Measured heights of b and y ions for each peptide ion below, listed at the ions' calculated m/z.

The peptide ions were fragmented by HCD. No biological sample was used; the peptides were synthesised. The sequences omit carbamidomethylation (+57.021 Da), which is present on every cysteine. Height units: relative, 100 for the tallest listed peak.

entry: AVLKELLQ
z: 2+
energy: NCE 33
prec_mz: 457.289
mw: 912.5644
peaks:
  - {mz: 743.47, intensity: 100, label: "y6"}
  - {mz: 171.11, intensity: 49, label: "b2"}
  - {mz: 630.38, intensity: 48, label: "y5"}
  - {mz: 284.20, intensity: 5, label: "b3"}
  - {mz: 372.24, intensity: 3, label: "y6^2+"}
  - {mz: 842.53, intensity: 3, label: "y7"}
  - {mz: 373.24, intensity: 2, label: "y3"}

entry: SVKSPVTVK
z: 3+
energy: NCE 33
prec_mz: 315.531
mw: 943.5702
peaks:
  - {mz: 147.11, intensity: 100, label: "y1"}
  - {mz: 402.23, intensity: 77, label: "b4"}
  - {mz: 347.23, intensity: 54, label: "y3"}
  - {mz: 246.18, intensity: 28, label: "y2"}
  - {mz: 315.20, intensity: 27, label: "b3"}
  - {mz: 187.11, intensity: 17, label: "b2"}
  - {mz: 499.29, intensity: 17, label: "b5"}
  - {mz: 446.30, intensity: 7, label: "y4"}
  - {mz: 543.35, intensity: 7, label: "y5"}
  - {mz: 630.38, intensity: 7, label: "y6"}
  - {mz: 201.62, intensity: 3, label: "b4^2+"}
  - {mz: 272.18, intensity: 2, label: "y5^2+"}

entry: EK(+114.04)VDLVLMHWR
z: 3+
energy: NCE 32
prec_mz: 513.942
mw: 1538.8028
peaks:
  - {mz: 742.38, intensity: 100, label: "y5"}
  - {mz: 629.30, intensity: 81, label: "y4"}
  - {mz: 498.26, intensity: 66, label: "y3"}
  - {mz: 361.20, intensity: 24, label: "y2"}
  - {mz: 584.82, intensity: 24, label: "y9^2+"}
  - {mz: 371.69, intensity: 23, label: "y5^2+"}
  - {mz: 841.45, intensity: 19, label: "y6"}
  - {mz: 249.63, intensity: 16, label: "y3^2+"}
  - {mz: 175.12, intensity: 15, label: "y1"}
  - {mz: 535.28, intensity: 15, label: "y8^2+"}
  - {mz: 315.15, intensity: 14, label: "y4^2+"}
  - {mz: 699.37, intensity: 14, label: "b5"}
  - {mz: 477.77, intensity: 13, label: "y7^2+"}
  - {mz: 372.19, intensity: 11, label: "b2"}
  - {mz: 421.23, intensity: 11, label: "y6^2+"}
  - {mz: 798.44, intensity: 6, label: "b6"}
  - {mz: 954.53, intensity: 6, label: "y7"}
  - {mz: 1069.56, intensity: 6, label: "y8"}
  - {mz: 471.26, intensity: 4, label: "b3"}
  - {mz: 586.28, intensity: 3, label: "b4"}

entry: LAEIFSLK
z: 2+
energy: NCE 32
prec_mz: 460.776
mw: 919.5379
peaks:
  - {mz: 807.46, intensity: 100, label: "y7"}
  - {mz: 736.42, intensity: 97, label: "y6"}
  - {mz: 185.13, intensity: 64, label: "b2"}
  - {mz: 494.30, intensity: 48, label: "y4"}
  - {mz: 347.23, intensity: 43, label: "y3"}
  - {mz: 607.38, intensity: 36, label: "y5"}
  - {mz: 314.17, intensity: 26, label: "b3"}
  - {mz: 147.11, intensity: 19, label: "y1"}
  - {mz: 260.20, intensity: 18, label: "y2"}
  - {mz: 661.36, intensity: 2, label: "b6"}

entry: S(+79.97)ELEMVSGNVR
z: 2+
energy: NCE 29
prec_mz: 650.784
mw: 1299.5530
peaks:
  - {mz: 891.44, intensity: 100, label: "y8"}
  - {mz: 762.39, intensity: 81, label: "y7"}
  - {mz: 532.28, intensity: 78, label: "y5"}
  - {mz: 631.35, intensity: 61, label: "y6"}
  - {mz: 410.13, intensity: 22, label: "b3"}
  - {mz: 445.25, intensity: 22, label: "y4"}
  - {mz: 297.05, intensity: 18, label: "b2"}
  - {mz: 1004.52, intensity: 14, label: "y9"}
  - {mz: 539.17, intensity: 13, label: "b4"}
  - {mz: 175.12, intensity: 11, label: "y1"}

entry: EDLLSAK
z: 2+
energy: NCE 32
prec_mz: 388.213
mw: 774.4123
peaks:
  - {mz: 305.18, intensity: 100, label: "y3"}
  - {mz: 418.27, intensity: 50, label: "y4"}
  - {mz: 147.11, intensity: 45, label: "y1"}
  - {mz: 218.15, intensity: 31, label: "y2"}
  - {mz: 531.35, intensity: 17, label: "y5"}
  - {mz: 245.08, intensity: 8, label: "b2"}
  - {mz: 646.38, intensity: 7, label: "y6"}

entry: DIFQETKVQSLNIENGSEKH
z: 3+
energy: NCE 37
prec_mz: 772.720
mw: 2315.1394
peaks:
  - {mz: 156.08, intensity: 100, label: "y1"}
  - {mz: 229.12, intensity: 53, label: "b2"}
  - {mz: 800.35, intensity: 31, label: "y7"}
  - {mz: 671.31, intensity: 29, label: "y6"}
  - {mz: 284.17, intensity: 20, label: "y2"}
  - {mz: 557.27, intensity: 18, label: "y5"}
  - {mz: 1027.48, intensity: 16, label: "y9"}
  - {mz: 913.44, intensity: 13, label: "y8"}
  - {mz: 376.19, intensity: 10, label: "b3"}
  - {mz: 961.50, intensity: 10, label: "b8"}
  - {mz: 633.29, intensity: 9, label: "b5"}
  - {mz: 1227.60, intensity: 7, label: "y11"}
  - {mz: 500.25, intensity: 6, label: "y4"}
  - {mz: 734.34, intensity: 6, label: "b6"}
  - {mz: 413.21, intensity: 5, label: "y3"}
  - {mz: 504.25, intensity: 5, label: "b4"}
  - {mz: 1140.56, intensity: 5, label: "y10"}
  - {mz: 862.43, intensity: 4, label: "b7"}
  - {mz: 1089.56, intensity: 4, label: "b9"}
  - {mz: 1176.59, intensity: 4, label: "b10"}
  - {mz: 457.22, intensity: 3, label: "y8^2+"}
  - {mz: 842.44, intensity: 3, label: "y15^2+"}
  - {mz: 431.72, intensity: 2, label: "b7^2+"}
  - {mz: 514.24, intensity: 2, label: "y9^2+"}
  - {mz: 570.79, intensity: 2, label: "y10^2+"}
  - {mz: 588.80, intensity: 2, label: "b10^2+"}
  - {mz: 791.91, intensity: 2, label: "y14^2+"}
  - {mz: 906.96, intensity: 2, label: "y16^2+"}
  - {mz: 1355.66, intensity: 2, label: "y12"}
  - {mz: 336.16, intensity: 1, label: "y6^2+"}

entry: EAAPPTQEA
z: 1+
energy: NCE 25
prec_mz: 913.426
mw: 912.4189
peaks:
  - {mz: 642.31, intensity: 100, label: "y6"}
  - {mz: 713.35, intensity: 12, label: "y7"}
  - {mz: 695.34, intensity: 9, label: "b7"}
  - {mz: 824.38, intensity: 6, label: "b8"}
  - {mz: 545.26, intensity: 3, label: "y5"}
  - {mz: 567.28, intensity: 2, label: "b6"}

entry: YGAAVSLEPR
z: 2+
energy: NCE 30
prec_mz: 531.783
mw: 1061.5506
peaks:
  - {mz: 601.33, intensity: 100, label: "y5"}
  - {mz: 292.13, intensity: 56, label: "b3"}
  - {mz: 700.40, intensity: 56, label: "y6"}
  - {mz: 221.09, intensity: 51, label: "b2"}
  - {mz: 771.44, intensity: 38, label: "y7"}
  - {mz: 272.17, intensity: 34, label: "y2"}
  - {mz: 899.49, intensity: 29, label: "y9"}
  - {mz: 363.17, intensity: 28, label: "b4"}
  - {mz: 842.47, intensity: 19, label: "y8"}
  - {mz: 514.30, intensity: 17, label: "y4"}
  - {mz: 401.21, intensity: 8, label: "y3"}
  - {mz: 462.23, intensity: 6, label: "b5"}
  - {mz: 175.12, intensity: 3, label: "y1"}
  - {mz: 350.70, intensity: 3, label: "y6^2+"}
  - {mz: 549.27, intensity: 2, label: "b6"}

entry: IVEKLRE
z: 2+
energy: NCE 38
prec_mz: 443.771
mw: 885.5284
peaks:
  - {mz: 674.38, intensity: 100, label: "y5"}
  - {mz: 545.34, intensity: 53, label: "y4"}
  - {mz: 773.45, intensity: 50, label: "y6"}
  - {mz: 417.25, intensity: 14, label: "y3"}
  - {mz: 213.16, intensity: 9, label: "b2"}
  - {mz: 304.16, intensity: 9, label: "y2"}
  - {mz: 387.23, intensity: 5, label: "y6^2+"}
  - {mz: 470.30, intensity: 2, label: "b4"}

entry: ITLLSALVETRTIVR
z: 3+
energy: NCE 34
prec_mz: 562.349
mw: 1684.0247
peaks:
  - {mz: 735.95, intensity: 100, label: "y13^2+"}
  - {mz: 622.87, intensity: 86, label: "y11^2+"}
  - {mz: 679.41, intensity: 73, label: "y12^2+"}
  - {mz: 786.48, intensity: 57, label: "y14^2+"}
  - {mz: 215.14, intensity: 20, label: "b2"}
  - {mz: 579.35, intensity: 15, label: "y10^2+"}
  - {mz: 175.12, intensity: 12, label: "y1"}
  - {mz: 543.84, intensity: 8, label: "y9^2+"}
  - {mz: 373.24, intensity: 7, label: "y6^2+"}
  - {mz: 328.22, intensity: 4, label: "b3"}
  - {mz: 487.29, intensity: 4, label: "y8^2+"}
  - {mz: 437.76, intensity: 2, label: "y7^2+"}
  - {mz: 488.32, intensity: 2, label: "y4"}
  - {mz: 745.47, intensity: 2, label: "y6"}
  - {mz: 874.51, intensity: 1, label: "y7"}
  - {mz: 973.58, intensity: 1, label: "y8"}